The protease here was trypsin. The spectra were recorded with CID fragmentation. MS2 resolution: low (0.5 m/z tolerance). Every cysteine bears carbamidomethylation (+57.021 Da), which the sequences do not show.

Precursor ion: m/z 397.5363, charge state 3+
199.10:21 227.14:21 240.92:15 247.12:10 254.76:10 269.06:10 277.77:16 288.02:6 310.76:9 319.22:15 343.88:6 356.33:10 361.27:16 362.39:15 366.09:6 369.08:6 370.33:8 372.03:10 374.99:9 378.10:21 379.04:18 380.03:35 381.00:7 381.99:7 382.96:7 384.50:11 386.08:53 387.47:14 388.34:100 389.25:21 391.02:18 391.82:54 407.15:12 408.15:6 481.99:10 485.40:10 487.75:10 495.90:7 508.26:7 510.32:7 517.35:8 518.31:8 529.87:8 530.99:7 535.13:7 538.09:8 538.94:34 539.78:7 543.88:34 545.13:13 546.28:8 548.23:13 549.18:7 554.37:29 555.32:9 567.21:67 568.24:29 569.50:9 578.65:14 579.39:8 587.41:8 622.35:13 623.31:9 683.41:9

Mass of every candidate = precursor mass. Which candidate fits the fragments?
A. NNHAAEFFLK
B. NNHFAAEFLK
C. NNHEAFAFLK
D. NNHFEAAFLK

Pick A, NNHAAEFFLK.

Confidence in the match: 0.99
What each peak is: y3 (407.15) | y4 (554.37) | y5 (683.41) | y8++ (481.99) | y9++ (538.94) | b3 (366.09) | b5 (508.26) | b5++ (254.76) | b6++ (319.22) | prec-H2O+++ (391.82) | y4 iso1 (555.32)